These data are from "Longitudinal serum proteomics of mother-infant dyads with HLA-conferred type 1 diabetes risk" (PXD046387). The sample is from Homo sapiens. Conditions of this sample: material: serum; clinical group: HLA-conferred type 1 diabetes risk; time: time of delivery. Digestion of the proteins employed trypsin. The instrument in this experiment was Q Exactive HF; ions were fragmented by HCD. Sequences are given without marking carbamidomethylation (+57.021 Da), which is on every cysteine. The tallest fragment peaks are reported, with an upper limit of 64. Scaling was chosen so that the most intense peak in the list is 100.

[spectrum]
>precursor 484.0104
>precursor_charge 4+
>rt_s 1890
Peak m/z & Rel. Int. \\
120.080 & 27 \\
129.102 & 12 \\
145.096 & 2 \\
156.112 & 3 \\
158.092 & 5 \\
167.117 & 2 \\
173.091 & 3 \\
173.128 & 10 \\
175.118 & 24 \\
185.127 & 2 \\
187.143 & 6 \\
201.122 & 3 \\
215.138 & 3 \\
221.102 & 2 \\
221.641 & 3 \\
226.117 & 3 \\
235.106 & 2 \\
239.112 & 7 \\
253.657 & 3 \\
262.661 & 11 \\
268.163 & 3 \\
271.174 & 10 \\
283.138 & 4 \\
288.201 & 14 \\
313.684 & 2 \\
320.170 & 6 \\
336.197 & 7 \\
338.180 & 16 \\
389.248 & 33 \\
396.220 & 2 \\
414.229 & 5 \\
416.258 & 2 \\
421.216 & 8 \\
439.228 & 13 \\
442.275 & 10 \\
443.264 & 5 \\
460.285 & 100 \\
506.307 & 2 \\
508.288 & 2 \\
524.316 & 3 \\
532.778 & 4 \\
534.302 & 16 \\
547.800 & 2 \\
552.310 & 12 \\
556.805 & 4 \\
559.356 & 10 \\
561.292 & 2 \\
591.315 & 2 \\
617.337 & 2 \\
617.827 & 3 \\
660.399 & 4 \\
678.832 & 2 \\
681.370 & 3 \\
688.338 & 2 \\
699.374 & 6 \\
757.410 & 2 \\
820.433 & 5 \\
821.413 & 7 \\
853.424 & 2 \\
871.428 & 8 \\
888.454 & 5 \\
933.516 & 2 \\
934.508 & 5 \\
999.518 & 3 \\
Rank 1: SLHTLFGDKLCTVATLR isolated at M+1 0.30 / anything else 0.70
Annotated peaks: 175.118: y(1); 288.201: y(2); 389.248: y(3); 460.285: y(4); 559.356: y(5); 660.399: y(6); 820.433: y(7); 933.516: y(8); 617.337: y(11)++; 201.122: b(2); 338.180: b(3); 439.228: b(4); 552.310: b(5); 699.374: b(6); 871.428: b(8); 999.518: b(9); 556.805: b(10)++; 158.092: y(1)-NH3; 271.174: y(2)-NH3; 442.275: y(4)-H2O; 221.641: y(4)-H2O++; 320.170: b(3)-H2O; 421.216: b(4)-H2O; 534.302: b(5)-H2O; 681.370: b(6)-H2O; 547.800: b(10)-H2O++; 678.832: b(12)-NH3++; 173.128: a(2); 524.316: a(5); 145.096: int(AT-CO); 173.091: int(AT); 187.143: int(TL-CO); 215.138: int(TL); 221.102: int(HT-H2O); 239.112: int(HT); 414.229: int(GDKL); 120.080: imm F